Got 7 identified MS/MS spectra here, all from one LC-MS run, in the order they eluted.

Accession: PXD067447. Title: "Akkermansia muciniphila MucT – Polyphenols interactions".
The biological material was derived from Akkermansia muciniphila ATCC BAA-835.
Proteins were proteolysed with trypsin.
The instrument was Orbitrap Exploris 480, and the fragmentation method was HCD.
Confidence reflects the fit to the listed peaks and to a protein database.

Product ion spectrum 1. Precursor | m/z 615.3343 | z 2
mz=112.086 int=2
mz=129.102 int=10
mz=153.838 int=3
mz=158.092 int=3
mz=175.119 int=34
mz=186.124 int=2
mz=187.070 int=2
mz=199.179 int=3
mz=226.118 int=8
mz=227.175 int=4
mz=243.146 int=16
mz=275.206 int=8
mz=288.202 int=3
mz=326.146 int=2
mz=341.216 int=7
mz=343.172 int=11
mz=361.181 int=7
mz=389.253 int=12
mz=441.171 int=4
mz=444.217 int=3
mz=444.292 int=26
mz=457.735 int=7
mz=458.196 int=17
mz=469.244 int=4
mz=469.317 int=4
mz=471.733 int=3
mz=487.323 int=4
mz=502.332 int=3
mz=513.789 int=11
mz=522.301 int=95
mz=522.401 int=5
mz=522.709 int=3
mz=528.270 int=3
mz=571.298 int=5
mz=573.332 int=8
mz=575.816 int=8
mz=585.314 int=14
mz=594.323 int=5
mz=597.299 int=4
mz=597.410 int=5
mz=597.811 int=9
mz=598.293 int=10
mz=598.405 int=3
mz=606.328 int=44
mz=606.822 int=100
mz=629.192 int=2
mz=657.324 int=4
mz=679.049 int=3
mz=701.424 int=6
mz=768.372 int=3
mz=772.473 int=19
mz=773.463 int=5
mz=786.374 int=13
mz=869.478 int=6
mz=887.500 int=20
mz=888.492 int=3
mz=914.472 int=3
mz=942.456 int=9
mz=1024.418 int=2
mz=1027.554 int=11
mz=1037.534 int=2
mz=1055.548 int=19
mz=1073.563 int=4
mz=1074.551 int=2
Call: ADRDAKEGVIR, 99%
PTMs: none | Species: Akkermansia muciniphila | Observed mass: 1228.654 Da | Order taken from the database: A1-D2, G8-V9
Annotation: 606.822 p-NH3++, 522.301 y9++, 606.328 p-H2O++, 175.119 y1+, 444.292 y4+, 887.500 y8+, 772.473 y7+, 1055.548 b10+, 458.196 b4+, 786.374 b7+, 343.172 b3+, 1027.554 a10+, 513.789 y9-NH3++, 942.456 b9+, 573.332 y5+, 701.424 y6+, 869.478 y8-H2O+, 571.298 y10-NH3++, 657.324 b6+, 441.171 b4-NH3+, 471.733 b9++, 288.202 y2+, 768.372 b7-H2O+, 158.092 y1-NH3+, 528.270 b10++, 187.070 b2+, 326.146 b3-NH3+, 1037.534 b10-H2O+, 112.086 imm(R-NH3)

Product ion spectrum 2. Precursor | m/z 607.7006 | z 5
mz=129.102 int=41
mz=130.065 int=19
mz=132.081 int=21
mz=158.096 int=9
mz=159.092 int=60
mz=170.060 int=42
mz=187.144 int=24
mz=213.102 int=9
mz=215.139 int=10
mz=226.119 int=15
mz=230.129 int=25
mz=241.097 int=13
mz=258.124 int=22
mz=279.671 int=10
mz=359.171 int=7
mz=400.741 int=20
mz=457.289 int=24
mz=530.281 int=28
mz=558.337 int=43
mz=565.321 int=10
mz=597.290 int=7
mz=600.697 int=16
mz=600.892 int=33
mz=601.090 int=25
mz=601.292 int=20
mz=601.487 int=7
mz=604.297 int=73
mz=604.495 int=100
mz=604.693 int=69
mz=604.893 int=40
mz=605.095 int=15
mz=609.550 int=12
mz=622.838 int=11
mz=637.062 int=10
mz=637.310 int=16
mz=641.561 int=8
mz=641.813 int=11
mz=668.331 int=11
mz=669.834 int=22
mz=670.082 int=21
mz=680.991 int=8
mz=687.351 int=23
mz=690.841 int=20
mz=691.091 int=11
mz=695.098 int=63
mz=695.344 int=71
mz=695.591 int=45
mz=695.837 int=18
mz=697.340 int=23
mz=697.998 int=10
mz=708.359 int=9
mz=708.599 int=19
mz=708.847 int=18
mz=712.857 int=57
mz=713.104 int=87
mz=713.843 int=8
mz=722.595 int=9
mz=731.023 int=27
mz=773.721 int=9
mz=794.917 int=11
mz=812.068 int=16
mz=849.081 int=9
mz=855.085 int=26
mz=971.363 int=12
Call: WATIEDKTSGQNDSKEDTVENKTGKPR, 99%
PTMs: none | Species: Akkermansia muciniphila | Observed mass: 3033.467 Da | Order taken from the database: W1-A2, G10-D13, S14-K15, T18-E20, N21-K22, G24-R27
Annotation: 604.495 p-NH3^5 iso1, 604.297 p-NH3^5, 604.693 p-NH3^5 iso2, 159.092 imm(W), 558.337 y5+, 604.893 p-NH3^5 iso3, 530.281 y14+++, 731.023 y20+++, 855.085 y23+++, 230.129 a2+, 457.289 y4+, 697.340 y19+++, 687.351 y12++, 258.124 b2+, 400.741 y7++, 601.292 b5+, 812.068 y22+++, 668.331 y18+++, 622.838 y11++, 794.917 y14++, 279.671 y5++, 565.321 y10++, 773.721 y21+++, 359.171 b3+

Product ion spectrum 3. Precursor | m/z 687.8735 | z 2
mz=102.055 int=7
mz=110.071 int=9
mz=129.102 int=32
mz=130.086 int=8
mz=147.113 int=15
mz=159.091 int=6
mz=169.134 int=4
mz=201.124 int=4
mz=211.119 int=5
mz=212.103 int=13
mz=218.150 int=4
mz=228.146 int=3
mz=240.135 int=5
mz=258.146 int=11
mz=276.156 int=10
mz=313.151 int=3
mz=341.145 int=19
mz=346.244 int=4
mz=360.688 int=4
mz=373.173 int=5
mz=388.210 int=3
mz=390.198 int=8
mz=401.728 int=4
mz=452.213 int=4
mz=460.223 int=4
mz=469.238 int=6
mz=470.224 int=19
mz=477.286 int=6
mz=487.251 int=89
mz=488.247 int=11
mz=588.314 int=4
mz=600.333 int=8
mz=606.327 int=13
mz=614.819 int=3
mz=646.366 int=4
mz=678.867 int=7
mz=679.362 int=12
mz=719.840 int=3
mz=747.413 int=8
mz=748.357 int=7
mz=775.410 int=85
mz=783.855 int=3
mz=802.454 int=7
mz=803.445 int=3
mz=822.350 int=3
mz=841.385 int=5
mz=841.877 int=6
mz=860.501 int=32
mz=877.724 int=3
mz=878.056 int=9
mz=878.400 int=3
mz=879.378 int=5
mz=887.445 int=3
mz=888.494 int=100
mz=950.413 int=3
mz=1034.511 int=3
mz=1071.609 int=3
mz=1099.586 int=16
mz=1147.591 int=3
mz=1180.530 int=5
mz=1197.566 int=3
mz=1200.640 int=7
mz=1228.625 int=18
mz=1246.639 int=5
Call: ARLFGTEIPNEK, 99%
PTMs: none | Species: Akkermansia muciniphila | Observed mass: 1373.732 Da | Order taken from the database: A1-R2, G5-T6
Annotation: 888.494 b8+, 487.251 y4+, 775.410 b7+, 860.501 a8+, 129.102 y1-H2O+, 341.145 int(PNE), 470.224 y4-NH3+, 1228.625 b11+, 1099.586 b10+, 147.113 y1+, 212.103 int(PN), 679.362 p-NH3++, 258.146 y2-H2O+, 276.156 y2+, 130.086 y1-NH3+, 390.198 y3+, 600.333 y5+, 747.413 a7+, 1200.640 a11+, 678.867 p-H2O++, 102.055 imm(E), 469.238 y4-H2O+, 211.119 b2-NH3+, 373.173 y3-NH3+, 646.366 b6+, 887.445 y8+, 1147.591 y10+, 388.210 b7++, 228.146 b2+, 1034.511 y9+, 614.819 b11++

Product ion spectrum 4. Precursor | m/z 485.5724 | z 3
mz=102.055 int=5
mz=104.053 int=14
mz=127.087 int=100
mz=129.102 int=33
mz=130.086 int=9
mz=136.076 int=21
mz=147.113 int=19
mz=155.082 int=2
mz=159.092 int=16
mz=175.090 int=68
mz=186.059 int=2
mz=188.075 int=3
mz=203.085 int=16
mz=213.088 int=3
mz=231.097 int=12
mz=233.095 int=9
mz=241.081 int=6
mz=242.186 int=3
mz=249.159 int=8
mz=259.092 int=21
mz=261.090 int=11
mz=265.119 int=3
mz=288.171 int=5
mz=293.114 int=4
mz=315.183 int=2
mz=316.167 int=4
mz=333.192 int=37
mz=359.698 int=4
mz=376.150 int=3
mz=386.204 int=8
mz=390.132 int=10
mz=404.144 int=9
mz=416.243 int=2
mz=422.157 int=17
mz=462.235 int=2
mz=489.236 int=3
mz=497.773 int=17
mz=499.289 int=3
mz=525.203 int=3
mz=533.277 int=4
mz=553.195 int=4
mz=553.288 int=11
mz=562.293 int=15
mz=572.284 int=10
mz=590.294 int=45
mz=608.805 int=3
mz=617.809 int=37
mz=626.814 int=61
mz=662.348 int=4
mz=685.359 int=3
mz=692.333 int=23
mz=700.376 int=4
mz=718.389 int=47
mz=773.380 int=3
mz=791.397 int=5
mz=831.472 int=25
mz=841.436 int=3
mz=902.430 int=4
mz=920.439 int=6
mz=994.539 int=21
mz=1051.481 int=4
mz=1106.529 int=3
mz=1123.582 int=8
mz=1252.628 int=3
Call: AMEEYIKGAEWK, 99%
PTMs: none | Species: Akkermansia muciniphila | Observed mass: 1453.695 Da | Order taken from the database: none
Annotation: 175.090 a2+, 626.814 y10++, 718.389 y6+, 590.294 y5+, 333.192 y2+, 617.809 y10-H2O++, 129.102 y1-H2O+, 831.472 y7+, 692.333 y11++, 259.092 int(EE), 136.076 imm(Y), 994.539 y8+, 147.113 y1+, 497.773 y8++, 422.157 int(EEY), 159.092 imm(W), 203.085 b2+, 562.293 y9++, 104.053 imm(M), 231.097 int(EE-CO), 261.090 int(ME), 553.288 y9-H2O++, 572.284 y5-H2O+, 390.132 int(MEE), 233.095 int(ME-CO), 404.144 int(EEY-H2O), 130.086 y1-NH3+, 386.204 int(KGAE), 1123.582 y9+, 241.081 int(EE-H2O), 102.055 imm(E), 553.195 int(MEEY), 359.698 y6++, 293.114 int(EY), 700.376 y6-H2O+, 316.167 y2-NH3+, 533.277 y4+, 265.119 int(EY-CO), 242.186 int(IK), 1252.628 y10+, 462.235 y3+, 416.243 y7++, 315.183 y2-H2O+

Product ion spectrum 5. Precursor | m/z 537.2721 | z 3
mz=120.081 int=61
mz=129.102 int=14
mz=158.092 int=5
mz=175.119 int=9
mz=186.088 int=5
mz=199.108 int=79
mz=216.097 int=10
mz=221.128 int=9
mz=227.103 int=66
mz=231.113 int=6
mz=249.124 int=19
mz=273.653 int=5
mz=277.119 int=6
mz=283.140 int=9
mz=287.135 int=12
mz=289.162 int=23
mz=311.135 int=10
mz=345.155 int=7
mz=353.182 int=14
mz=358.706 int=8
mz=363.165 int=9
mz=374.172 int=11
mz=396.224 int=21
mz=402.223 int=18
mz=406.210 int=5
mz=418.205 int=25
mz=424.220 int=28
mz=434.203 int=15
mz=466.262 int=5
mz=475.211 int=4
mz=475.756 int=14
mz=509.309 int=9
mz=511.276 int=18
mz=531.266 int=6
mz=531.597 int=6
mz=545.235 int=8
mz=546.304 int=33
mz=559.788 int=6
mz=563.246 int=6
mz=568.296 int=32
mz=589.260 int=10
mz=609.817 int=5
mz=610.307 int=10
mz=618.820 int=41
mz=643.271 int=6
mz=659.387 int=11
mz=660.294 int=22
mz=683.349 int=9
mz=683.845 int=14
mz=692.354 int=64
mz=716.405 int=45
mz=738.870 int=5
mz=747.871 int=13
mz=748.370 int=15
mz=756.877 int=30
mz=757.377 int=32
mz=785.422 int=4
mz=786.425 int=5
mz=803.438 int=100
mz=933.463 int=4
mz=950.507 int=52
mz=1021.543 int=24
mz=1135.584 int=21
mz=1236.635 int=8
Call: PEFTNAFSGLKENR, 99%
PTMs: none | Species: Akkermansia muciniphila | Observed mass: 1608.794 Da | Order taken from the database: none
Annotation: 803.438 y7+, 199.108 a2+, 227.103 b2+, 692.354 y12++, 120.081 imm(F), 950.507 y8+, 716.405 y6+, 618.820 y11++, 546.304 y4+, 757.377 y13++ iso1, 568.296 y10++, 756.877 y13++, 418.205 y3+, 1021.543 y9+, 289.162 y2+, 660.294 b6+, 1135.584 y10+, 249.124 int(FT), 402.223 y7++, 511.276 y9++, 748.370 y13-NH3++, 434.203 int(FTNA), 683.845 y12-NH3++, 475.756 y8++, 747.871 y13-H2O++, 287.135 int(TNA), 374.172 b3+, 659.387 y5+, 216.097 int(TN), 610.307 y11-NH3++, 589.260 b5+, 363.165 int(FTN), 683.349 y12-H2O++, 175.119 y1+, 221.128 int(FT-CO), 358.706 y6++, 1236.635 y11+, 345.155 int(FTN-H2O), 531.597 p-NH3+++, 231.113 int(FT-H2O), 559.788 y10-NH3++, 643.271 b6-NH3+, 531.266 p-H2O+++, 277.119 int(EF), 186.088 int(NA), 609.817 y11-H2O++, 158.092 y1-NH3+, 273.653 y4++, 785.422 y7-H2O+

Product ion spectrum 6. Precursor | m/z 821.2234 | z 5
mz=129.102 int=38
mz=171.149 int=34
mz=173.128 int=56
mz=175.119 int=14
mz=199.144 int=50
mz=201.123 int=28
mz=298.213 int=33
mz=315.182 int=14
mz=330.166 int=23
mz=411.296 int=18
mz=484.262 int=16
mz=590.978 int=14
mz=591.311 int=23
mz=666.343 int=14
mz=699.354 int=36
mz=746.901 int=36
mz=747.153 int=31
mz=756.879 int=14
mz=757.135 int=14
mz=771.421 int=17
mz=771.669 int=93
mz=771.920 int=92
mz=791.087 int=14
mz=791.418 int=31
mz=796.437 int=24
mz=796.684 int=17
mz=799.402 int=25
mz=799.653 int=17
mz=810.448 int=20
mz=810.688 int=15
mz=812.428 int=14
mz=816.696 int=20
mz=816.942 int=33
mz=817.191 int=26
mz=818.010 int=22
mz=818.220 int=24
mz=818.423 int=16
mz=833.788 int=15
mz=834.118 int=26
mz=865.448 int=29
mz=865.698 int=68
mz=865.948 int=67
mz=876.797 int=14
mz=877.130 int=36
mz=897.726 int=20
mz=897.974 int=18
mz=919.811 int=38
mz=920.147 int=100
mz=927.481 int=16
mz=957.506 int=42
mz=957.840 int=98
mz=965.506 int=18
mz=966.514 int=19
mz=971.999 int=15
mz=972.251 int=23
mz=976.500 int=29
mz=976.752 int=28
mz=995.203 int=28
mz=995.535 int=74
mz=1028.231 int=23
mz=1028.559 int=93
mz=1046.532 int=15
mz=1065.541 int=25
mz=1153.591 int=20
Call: TVEWKPTGFYLNGERVQLKGVCQHHDLGPLGSAAHTR, 90%
PTMs: none | Species: Akkermansia muciniphila | Observed mass: 4101.081 Da | Order taken from the database: T1-V2, W4-K5, P6-F9, Y10-L11, N12-H24, H25-L27, G28-P29, G31-A33, A34-T36
Annotation: 173.128 a2+, 699.354 y7+, 201.123 b2+, 330.166 b3+, 1153.591 y32+++, 966.514 y10+, 927.481 y26+++, 484.262 y4+, 1046.532 b9+, 666.343 y13++, 812.428 y8+, 175.119 y1+

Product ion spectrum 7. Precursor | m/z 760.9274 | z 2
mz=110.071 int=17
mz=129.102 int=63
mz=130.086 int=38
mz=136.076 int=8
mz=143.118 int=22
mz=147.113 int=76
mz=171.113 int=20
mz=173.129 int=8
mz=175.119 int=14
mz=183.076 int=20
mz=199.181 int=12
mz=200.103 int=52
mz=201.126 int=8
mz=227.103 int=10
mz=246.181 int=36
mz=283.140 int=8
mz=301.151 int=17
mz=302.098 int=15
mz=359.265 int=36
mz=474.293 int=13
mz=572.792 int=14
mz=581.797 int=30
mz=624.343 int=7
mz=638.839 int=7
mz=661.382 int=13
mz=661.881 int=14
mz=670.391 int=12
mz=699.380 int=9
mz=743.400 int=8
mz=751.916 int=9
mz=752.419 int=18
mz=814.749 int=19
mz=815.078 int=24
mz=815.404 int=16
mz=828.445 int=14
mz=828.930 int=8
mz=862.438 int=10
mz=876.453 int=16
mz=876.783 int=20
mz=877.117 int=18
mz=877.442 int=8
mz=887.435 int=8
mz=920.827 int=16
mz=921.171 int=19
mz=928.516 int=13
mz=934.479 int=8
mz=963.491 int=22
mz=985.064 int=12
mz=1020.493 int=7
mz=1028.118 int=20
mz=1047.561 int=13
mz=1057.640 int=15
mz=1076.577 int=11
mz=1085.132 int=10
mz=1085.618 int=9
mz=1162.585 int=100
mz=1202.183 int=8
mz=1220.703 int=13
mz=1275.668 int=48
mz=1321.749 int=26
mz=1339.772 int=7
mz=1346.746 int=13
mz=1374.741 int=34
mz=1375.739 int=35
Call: AQTYSQRVLDLVK, 99%
PTMs: none | Species: Akkermansia muciniphila | Observed mass: 1519.840 Da | Order taken from the database: A1-Q2, S5-V8
Annotation: 1162.585 b10+, 147.113 y1+, 129.102 y1-H2O+, 200.103 b2+, 1275.668 b11+, 130.086 y1-NH3+, 359.265 y3+, 246.181 y2+, 1375.739 b12+ iso1, 1374.741 b12+, 581.797 b10++, 1321.749 y11+, 183.076 b2-NH3+, 752.419 p-NH3++, 301.151 b3+, 1057.640 y9+, 572.792 b10-H2O++, 661.881 y11++ iso1, 474.293 y4+, 1047.561 b9+, 661.382 y11++, 1346.746 a12+, 1220.703 y10+, 751.916 p-H2O++, 136.076 imm(Y), 283.140 b3-H2O+, 934.479 b8+